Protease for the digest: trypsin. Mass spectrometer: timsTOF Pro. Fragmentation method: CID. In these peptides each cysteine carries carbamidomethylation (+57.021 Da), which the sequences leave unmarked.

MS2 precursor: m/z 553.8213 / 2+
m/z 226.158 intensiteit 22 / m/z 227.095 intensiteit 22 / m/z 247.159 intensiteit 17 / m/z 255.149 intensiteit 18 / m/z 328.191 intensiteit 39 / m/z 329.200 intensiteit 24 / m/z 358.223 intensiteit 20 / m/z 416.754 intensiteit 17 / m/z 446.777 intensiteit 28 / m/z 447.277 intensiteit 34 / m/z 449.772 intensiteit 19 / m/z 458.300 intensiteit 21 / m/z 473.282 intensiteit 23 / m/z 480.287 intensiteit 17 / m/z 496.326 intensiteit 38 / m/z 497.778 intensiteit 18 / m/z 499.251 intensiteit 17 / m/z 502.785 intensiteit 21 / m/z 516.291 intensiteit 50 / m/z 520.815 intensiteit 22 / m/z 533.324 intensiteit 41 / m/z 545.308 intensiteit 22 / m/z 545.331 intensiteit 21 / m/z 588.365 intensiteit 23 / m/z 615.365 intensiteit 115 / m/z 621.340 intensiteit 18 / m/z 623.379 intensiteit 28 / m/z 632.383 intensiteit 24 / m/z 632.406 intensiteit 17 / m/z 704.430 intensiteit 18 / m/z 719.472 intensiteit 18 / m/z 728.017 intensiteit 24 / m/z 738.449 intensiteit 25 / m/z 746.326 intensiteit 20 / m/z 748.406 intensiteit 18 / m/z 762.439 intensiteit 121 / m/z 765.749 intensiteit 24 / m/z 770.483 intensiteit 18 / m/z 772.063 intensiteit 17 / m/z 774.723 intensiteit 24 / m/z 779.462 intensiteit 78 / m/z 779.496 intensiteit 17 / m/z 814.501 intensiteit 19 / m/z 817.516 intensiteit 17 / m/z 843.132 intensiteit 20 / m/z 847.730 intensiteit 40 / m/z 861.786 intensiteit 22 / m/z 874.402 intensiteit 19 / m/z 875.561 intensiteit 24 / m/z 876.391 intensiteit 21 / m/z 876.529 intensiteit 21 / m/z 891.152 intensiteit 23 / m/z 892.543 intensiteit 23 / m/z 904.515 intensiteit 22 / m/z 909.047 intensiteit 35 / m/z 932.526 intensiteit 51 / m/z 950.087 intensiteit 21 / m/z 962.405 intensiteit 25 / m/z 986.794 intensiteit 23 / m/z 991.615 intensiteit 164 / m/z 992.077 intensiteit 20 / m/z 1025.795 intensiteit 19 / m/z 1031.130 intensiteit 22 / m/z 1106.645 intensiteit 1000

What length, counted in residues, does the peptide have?
Number of residues: 9.

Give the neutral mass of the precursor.
Neutral mass = 2 × (m/z − 1.00728) = 1105.628 Da.

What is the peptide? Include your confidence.
DVIFVTTRR (very strong)

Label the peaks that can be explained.
533.324: y4 | 632.383: y5 | 779.462: y6 | 892.543: y7 | 446.777: y7++ | 991.615: y8 | 328.191: b3 | 932.526: b8 | 516.291: y4-NH3 | 615.365: y5-NH3 | 762.439: y6-NH3 | 545.308: parent-NH3++ | 1106.645: parent

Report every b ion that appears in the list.
b3 and b8.